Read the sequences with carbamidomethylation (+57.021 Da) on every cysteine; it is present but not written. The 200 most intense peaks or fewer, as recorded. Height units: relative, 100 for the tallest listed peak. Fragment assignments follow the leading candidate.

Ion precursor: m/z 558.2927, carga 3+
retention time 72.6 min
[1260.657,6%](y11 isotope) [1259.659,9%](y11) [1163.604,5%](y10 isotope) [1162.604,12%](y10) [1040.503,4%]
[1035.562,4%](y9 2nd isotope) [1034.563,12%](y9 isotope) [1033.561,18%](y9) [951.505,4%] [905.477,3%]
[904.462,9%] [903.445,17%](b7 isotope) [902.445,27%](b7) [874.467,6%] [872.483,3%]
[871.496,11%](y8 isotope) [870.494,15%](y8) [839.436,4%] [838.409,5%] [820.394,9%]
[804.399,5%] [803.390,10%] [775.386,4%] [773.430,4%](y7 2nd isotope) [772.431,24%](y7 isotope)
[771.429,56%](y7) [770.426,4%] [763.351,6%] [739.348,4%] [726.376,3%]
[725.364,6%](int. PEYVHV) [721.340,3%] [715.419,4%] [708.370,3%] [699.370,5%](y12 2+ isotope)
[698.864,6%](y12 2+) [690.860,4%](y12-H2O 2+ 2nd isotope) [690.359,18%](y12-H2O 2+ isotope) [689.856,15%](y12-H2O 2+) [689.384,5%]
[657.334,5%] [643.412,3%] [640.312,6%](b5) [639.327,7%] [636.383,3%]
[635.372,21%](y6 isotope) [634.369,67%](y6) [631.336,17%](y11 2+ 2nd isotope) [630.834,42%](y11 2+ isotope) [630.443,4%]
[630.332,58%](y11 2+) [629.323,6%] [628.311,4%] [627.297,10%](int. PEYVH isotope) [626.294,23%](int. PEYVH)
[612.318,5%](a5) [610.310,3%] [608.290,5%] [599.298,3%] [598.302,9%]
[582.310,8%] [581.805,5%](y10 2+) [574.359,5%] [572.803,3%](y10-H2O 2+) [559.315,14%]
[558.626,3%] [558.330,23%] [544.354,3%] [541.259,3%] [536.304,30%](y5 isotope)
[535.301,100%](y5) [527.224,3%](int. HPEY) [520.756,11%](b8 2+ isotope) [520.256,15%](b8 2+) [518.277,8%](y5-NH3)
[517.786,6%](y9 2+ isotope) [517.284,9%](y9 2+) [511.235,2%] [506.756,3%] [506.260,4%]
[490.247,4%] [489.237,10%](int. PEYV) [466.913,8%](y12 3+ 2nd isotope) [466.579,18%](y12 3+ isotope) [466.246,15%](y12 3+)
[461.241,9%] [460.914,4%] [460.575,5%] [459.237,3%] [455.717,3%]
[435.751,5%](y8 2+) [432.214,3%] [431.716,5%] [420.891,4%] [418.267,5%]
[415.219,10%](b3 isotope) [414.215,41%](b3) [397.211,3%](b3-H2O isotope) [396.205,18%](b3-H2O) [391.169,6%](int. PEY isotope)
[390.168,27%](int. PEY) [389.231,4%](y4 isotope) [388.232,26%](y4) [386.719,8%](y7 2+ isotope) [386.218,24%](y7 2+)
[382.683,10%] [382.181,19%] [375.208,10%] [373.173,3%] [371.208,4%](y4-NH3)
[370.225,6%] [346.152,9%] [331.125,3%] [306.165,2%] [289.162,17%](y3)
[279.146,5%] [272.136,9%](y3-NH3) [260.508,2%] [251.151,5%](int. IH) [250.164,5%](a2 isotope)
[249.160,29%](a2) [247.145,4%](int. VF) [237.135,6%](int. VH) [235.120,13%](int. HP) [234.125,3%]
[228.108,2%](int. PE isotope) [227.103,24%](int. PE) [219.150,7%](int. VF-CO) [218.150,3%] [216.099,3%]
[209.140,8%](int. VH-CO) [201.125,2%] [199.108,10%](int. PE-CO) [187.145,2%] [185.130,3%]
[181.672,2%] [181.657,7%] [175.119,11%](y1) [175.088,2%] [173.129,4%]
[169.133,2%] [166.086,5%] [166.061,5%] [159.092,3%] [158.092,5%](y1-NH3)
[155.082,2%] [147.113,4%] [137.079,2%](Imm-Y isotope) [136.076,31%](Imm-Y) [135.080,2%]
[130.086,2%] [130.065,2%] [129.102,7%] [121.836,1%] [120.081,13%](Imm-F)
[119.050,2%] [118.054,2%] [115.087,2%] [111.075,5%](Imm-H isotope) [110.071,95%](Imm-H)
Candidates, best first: {"YIHPEYVHVFVGGR": 0.99}
Error: +2.5 ppm | Cleavages seen: 11 of 13 | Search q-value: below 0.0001 | Protein match: Probable conserved ATP-binding protein ABC transporter (Rv1463, O53154) | Taxon: Mycobacterium tuberculosis | Observed mass: 1671.856 Da | Order not fixed by the main ion series: Y1-I2

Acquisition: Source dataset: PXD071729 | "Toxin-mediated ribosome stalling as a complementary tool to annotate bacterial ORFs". The sample comes from Mycobacterium tuberculosis H37Rv. Proteins were cut into peptides with trypsin. The instrument in this experiment was Orbitrap Eclipse.